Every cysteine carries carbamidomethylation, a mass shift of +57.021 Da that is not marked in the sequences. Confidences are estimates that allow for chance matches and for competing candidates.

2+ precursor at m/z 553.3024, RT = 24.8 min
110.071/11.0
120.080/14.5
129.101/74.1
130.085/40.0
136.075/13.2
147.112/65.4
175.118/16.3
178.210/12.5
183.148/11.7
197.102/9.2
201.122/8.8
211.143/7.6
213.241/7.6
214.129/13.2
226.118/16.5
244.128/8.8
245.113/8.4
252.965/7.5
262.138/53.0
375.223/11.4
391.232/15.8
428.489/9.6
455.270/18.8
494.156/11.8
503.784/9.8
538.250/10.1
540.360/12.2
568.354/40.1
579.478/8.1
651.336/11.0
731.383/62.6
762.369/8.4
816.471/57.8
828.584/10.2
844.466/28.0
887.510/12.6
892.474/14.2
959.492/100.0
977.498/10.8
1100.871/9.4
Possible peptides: {"GRIQIM(diox)IDK": 0.90}
Chemical formula: C46H84N14O15S | Monoisotopic mass: 1104.5961 Da | Mass error: -5.3 ppm | Cleavages seen: 6 of 8 | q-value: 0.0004 | Protein match: Aconitase (Fjoh_1951, A5FII7) | Protein positions: 654-662 | Protein's organism: Flavobacterium johnsoniae | Order taken from the database: G1-R2, I3-Q4
Fragment matches: y1-H2O (129.101), y1-NH3 (130.085), y1 (147.112), b2-NH3 (197.102), b2 (214.129), y2-H2O (244.128), y2-NH3 (245.113), y2 (262.138), y3 (375.223), b4 (455.270), y4 (538.250), a5 (540.360), b5 (568.354), y5 (651.336), b6 (731.383), y6-NH3 (762.369), a7 (816.471), b7 (844.466), y7 (892.474), b8 (959.492)

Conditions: The sample was obtained from Flavobacterium johnsoniae UW101. The protease here was trypsin. The mass spectrometer used for acquisition was Orbitrap Fusion Lumos.